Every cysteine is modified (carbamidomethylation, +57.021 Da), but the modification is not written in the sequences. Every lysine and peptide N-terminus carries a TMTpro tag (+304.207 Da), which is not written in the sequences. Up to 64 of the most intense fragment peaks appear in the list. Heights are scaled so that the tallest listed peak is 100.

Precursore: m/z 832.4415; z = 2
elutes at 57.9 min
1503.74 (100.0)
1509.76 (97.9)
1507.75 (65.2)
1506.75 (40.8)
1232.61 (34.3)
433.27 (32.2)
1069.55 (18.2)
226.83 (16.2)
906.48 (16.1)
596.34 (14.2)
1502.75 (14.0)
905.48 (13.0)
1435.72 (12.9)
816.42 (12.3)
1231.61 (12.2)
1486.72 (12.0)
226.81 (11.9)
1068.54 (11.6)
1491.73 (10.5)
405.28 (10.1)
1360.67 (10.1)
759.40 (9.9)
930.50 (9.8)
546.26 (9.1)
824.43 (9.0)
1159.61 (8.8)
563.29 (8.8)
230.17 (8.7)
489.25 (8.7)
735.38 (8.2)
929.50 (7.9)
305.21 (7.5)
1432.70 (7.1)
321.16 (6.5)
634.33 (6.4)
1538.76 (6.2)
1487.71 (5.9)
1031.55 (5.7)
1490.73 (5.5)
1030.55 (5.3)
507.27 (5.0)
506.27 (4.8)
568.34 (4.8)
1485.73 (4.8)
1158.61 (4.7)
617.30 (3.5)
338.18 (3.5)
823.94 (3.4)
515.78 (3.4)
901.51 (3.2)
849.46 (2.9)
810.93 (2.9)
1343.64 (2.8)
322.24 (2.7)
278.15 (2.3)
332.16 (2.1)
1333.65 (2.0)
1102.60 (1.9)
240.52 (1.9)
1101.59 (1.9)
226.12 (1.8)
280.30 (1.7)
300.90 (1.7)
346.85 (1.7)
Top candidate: QYYGITAGPAYR
Probability: 85%
Alternatives: QYYGLTAGPAYR (10%)
PTMs: only the fixed ones | Cleavages seen: 9 of 11 | Measured neutral mass: 1662.868 Da | Stretches of unproven order: P9-A10, Y11-R12
Marked peaks, assuming the first:
433.27,b1
596.34,b2
905.48,y9
816.42,b4
1231.61,y11
1068.54,y10
405.28,a1
759.40,b3
546.26,y5-NH3
563.29,y5
489.25,y4-NH3
735.38,y7
929.50,b5
305.21,tag ion
321.16,y2-NH3
634.33,y6
1031.55,b6 M+1
1030.55,b6
506.27,y4
568.34,a2
1158.61,b8
617.30,y6-NH3
338.18,y2
901.51,a5
332.16,int PAY
1102.60,b7 M+1
1101.59,b7
226.12,int AGP

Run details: Cleaved with trypsin. Instrument = Orbitrap Fusion Lumos.